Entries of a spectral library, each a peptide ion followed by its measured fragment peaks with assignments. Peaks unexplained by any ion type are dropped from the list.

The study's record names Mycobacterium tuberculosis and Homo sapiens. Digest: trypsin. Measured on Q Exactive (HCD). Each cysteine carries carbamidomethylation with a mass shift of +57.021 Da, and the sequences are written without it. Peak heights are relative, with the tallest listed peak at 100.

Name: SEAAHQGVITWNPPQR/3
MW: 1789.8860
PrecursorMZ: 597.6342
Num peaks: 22
110.071 28 immonium H
159.091 80 immonium W
175.119 37 y_1
189.086 13 a_2
217.081 14 b_2
226.118 10 PQ internal
266.124 9 HQ internal
383.203 10 y_3-NH3
400.229 26 y_3
468.216 10 a_5
480.257 16 y_4-NH3
496.215 15 b_5
497.282 100 y_4
611.325 42 y_5
624.267 11 b_6
681.294 19 b_7
752.372 11 a_8
780.363 31 b_8
797.403 19 y_6
893.443 9 b_9
898.450 14 y_7
976.480 11 b_10-H2O
Probability: 0.99

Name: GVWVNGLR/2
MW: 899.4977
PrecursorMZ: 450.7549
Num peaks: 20
129.102 59 a_2
157.096 6 b_2
158.092 8 y_1-NH3
159.091 100 immonium W
172.071 4 NG internal
175.119 26 y_1
258.160 18 VW-CO internal
271.140 5 VNG internal
285.154 4 NGL internal
286.153 4 VW internal
328.196 5 y_3-NH3
343.175 3 b_3
345.223 11 y_3
364.196 9 y_6-NH3^2
442.239 13 b_4
459.266 48 y_4
541.310 4 y_5-NH3
558.334 60 y_5
727.390 4 y_6-NH3
744.413 39 y_6
Probability: 0.99

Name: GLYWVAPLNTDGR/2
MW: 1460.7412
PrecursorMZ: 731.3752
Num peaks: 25
136.075 100 immonium Y
143.118 13 a_2
159.091 41 immonium W
171.112 11 b_2
175.118 8 y_1
232.140 45 y_2
258.160 12 WV-CO internal
286.154 7 WV internal
322.154 18 YW-CO internal
325.186 5 PLN internal
334.175 23 b_3
350.149 22 YW internal
449.217 4 YWV internal
492.259 5 a_4
520.254 12 b_4
541.260 4 PLNTD internal
562.255 5 y_5
675.342 5 y_6
755.370 7 y_7-NH3
772.392 82 y_7
825.419 5 y_8-H2O
826.405 6 y_8-NH3
843.429 89 y_8
942.498 53 y_9
1128.578 18 y_10
Probability: 0.99